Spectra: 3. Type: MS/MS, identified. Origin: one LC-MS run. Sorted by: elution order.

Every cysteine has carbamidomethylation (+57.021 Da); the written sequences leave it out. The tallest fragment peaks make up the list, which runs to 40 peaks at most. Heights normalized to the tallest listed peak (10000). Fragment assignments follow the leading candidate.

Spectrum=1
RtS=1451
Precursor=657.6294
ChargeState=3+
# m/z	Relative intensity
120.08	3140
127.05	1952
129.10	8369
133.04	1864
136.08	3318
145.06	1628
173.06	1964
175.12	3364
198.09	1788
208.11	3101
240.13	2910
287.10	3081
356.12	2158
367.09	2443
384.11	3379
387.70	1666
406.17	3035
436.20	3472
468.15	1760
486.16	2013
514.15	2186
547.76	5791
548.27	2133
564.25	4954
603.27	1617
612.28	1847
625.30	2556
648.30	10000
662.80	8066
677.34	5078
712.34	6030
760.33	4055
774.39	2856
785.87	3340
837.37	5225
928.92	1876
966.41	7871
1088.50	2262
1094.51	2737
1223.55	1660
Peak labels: y1 (175.12), y3 (436.20), y4 (564.25), y5 (677.34), y6 (837.37), y7 (966.41), y8 (1094.51), y8^2 (547.76), y9 (1223.55), y9^2 (612.28), y10^2 (662.80), y11^2 (712.34), y12^2 (785.87), b2 (173.06), b3 (287.10), y9-H2O^2 (603.27), b4-NH3 (384.11), a2 (145.06), imm(F) (120.08), imm(C(cam)) (133.04)
Likeliest peptide: N(+0.98)GNNFVTEKECLQTCR, probability 90% / NGN(+0.98)NFVTEKECLQTCR, probability 10%
The peaks do not settle the modification site.

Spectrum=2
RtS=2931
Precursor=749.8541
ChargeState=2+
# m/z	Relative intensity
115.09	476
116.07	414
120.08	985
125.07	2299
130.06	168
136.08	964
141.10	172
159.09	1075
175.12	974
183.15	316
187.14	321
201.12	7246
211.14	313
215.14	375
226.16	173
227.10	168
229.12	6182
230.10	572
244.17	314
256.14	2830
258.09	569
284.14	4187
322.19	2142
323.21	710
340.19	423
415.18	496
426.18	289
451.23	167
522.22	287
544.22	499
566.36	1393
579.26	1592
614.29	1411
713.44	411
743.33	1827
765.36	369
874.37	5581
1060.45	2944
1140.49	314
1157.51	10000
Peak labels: y1 (175.12), y2 (322.19), y3 (451.23), y4 (614.29), y5 (743.33), y6 (874.37), y7 (1060.45), y8 (1157.51), y8^2 (579.26), b2 (229.12), y7-NH3^2 (522.22), y8-NH3 (1140.49), a2 (201.12), IP-CO internal (183.15), IP internal (211.14), PW-CO internal (256.14), PW internal (284.14), PWM internal (415.18), PWME internal (544.22), imm(F) (120.08), imm(Y) (136.08), imm(W) (159.09)
Likeliest peptide: DLIPWMEYEFR, probability 99%

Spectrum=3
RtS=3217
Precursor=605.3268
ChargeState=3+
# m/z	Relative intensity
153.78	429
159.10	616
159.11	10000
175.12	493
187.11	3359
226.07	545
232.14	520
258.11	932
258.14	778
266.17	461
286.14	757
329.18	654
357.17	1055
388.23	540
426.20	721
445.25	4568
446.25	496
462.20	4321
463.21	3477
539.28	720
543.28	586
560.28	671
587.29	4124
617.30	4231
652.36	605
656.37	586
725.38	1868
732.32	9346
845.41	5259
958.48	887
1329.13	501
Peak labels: y1 (175.12), y2 (232.14), y4 (388.23), y5 (445.25), y6 (560.28), y7 (617.30), y8 (732.32), y9 (845.41), y10 (958.48), b2 (187.11), b3 (258.14), b4 (329.18), b6 (543.28), b7 (656.37), b5-H2O (426.20), b8-H2O (725.38), a2 (159.11), AAD internal (258.11), ADV internal (286.14), VAAD internal (357.17)
Likeliest peptide: SVAADVISLLLN(+0.98)GDGGVGR, probability 99%

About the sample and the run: organism=Homo sapiens. Fragmentation: HCD.